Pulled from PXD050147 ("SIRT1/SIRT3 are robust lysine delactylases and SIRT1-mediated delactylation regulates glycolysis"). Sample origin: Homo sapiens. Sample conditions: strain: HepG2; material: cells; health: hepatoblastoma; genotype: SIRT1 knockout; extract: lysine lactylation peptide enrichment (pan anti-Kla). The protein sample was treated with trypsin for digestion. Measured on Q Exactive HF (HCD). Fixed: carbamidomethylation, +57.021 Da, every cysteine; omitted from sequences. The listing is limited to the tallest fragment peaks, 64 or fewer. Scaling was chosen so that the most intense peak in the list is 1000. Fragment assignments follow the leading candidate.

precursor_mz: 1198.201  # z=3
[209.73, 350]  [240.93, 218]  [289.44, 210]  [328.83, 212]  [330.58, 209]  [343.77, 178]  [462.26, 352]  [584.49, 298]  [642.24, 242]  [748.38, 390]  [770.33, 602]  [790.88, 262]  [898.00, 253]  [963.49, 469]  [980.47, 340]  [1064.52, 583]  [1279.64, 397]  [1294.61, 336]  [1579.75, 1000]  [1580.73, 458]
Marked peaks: 462.26 -> y_3; 748.38 -> y_6; 963.49 -> y_8; 1064.52 -> y_9; 1294.61 -> y_11; 1579.75 -> y_14; 770.33 -> b_7; 980.47 -> b_9; 1279.64 -> b_12; 642.24 -> int(PADDQD)
Proposed peptides: {"KPADDQDPIDALSGDLDSCPSTTETSQNTAK[Lactyl]DK": "low, 40%"}
Precursor neutral mass: 3591.581 Da